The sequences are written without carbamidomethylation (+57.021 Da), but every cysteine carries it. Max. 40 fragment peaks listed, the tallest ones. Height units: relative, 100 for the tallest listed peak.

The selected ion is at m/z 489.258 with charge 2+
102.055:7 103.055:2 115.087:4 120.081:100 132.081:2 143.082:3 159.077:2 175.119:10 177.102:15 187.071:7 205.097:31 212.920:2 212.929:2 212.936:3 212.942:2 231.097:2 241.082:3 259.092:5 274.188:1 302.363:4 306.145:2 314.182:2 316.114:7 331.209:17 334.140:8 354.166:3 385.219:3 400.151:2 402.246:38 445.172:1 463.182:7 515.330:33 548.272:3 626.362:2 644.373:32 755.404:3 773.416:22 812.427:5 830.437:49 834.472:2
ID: FGEEIAGVR, 99%
Modifications: none; Chemical formula: C43H68N12O14; Theoretical neutral mass: 976.4978 Da; Matched intensity: 92%; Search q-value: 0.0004; Neutral mass: 976.501 Da; Order taken from the database: none
Explained peaks: 120.081 immonium F, 830.437 y8, 402.246 y4, 515.330 y5, 644.373 y6, 205.097 b2, 773.416 y7, 331.209 y3, 177.102 a2, 175.119 y1, 334.140 b3, 187.071 int. GE, 316.114 int. GEE, 102.055 immonium E, 463.182 b4, 812.427 y8-H2O, 259.092 int. EE, 241.082 int. EE-H2O, 755.404 y7-H2O, 385.219 y4-NH3, 626.362 y6-H2O, 314.182 y3-NH3, 306.145 a3, 159.077 int. GE-CO, 231.097 int. EE-CO, 445.172 b4-H2O, 274.188 y2

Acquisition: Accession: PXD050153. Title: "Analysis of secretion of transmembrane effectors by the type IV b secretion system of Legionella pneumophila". Organism of origin: Legionella pneumophila. Proteolytic enzyme: trypsin. How were the spectra acquired? On Q Exactive, using HCD.